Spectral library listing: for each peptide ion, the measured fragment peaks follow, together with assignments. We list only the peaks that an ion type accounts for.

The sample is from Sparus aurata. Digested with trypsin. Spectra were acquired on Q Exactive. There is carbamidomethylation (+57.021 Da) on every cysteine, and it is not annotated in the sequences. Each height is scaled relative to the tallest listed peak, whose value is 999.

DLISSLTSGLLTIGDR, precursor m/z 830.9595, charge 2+
1. 175.118 Th, 221 "y1"
2. 201.122 Th, 699 "a2"
3. 229.118 Th, 806 "b2"
4. 342.200 Th, 195 "b3"
5. 347.167 Th, 257 "y3"
6. 460.246 Th, 220 "y4"
7. 498.254 Th, 237 "b5-H2O"
8. 561.298 Th, 254 "y5"
9. 674.380 Th, 247 "y6"
10. 844.487 Th, 547 "y8"
11. 931.517 Th, 620 "y9"
12. 1032.567 Th, 999 "y10"
13. 1145.650 Th, 377 "y11"
14. 1319.714 Th, 411 "y13"
Est. probability: 0.99

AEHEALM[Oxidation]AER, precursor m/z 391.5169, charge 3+
1. 84.046 Th, 114 "imm. E-H2O"
2. 86.097 Th, 999 "imm. L/I"
3. 102.056 Th, 189 "imm. E"
4. 110.072 Th, 346 "imm. H"
5. 173.093 Th, 100 "a2"
6. 175.120 Th, 350 "y1"
7. 304.163 Th, 80 "y2"
8. 320.136 Th, 88 "b3-H2O"
9. 338.148 Th, 134 "b3"
10. 375.201 Th, 437 "y3"
11. 458.238 Th, 267 "y4-CH4SO"
12. 467.190 Th, 127 "b4"
13. 522.236 Th, 151 "y4"
14. 538.227 Th, 275 "b5"
15. 651.310 Th, 133 "b6"
Est. probability: 0.99

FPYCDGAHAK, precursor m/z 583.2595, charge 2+
1. 84.081 Th, 523 "imm. K-NH3"
2. 110.071 Th, 999 "imm. H"
3. 120.081 Th, 830 "imm. F"
4. 129.102 Th, 532 "y1-H2O"
5. 130.086 Th, 178 "y1-NH3"
6. 136.076 Th, 498 "imm. Y"
7. 147.113 Th, 415 "y1"
8. 217.134 Th, 402 "a2"
9. 218.150 Th, 261 "y2"
10. 245.128 Th, 207 "b2"
11. 355.208 Th, 174 "y3"
12. 483.268 Th, 142 "y5"
13. 509.724 Th, 372 "y9++"
14. 510.224 Th, 469 "y9++ 13C"
15. 598.291 Th, 255 "y6"
16. 758.325 Th, 407 "y7"
17. 921.380 Th, 329 "y8"
Est. probability: 0.99

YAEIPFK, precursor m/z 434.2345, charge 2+
1. 70.066 Th, 166 "imm. P"
2. 84.081 Th, 74 "imm. K-NH3"
3. 86.097 Th, 176 "imm. L/I"
4. 120.081 Th, 89 "imm. F"
5. 129.102 Th, 86 "y1-H2O"
6. 136.076 Th, 999 "imm. Y"
7. 147.113 Th, 100 "y1"
8. 207.113 Th, 204 "a2"
9. 217.134 Th, 126 "int PF-CO"
10. 235.107 Th, 70 "b2"
11. 245.128 Th, 96 "int PF"
12. 294.181 Th, 91 "y2"
13. 364.151 Th, 36 "b3"
14. 391.234 Th, 337 "y3"
Est. probability: 0.90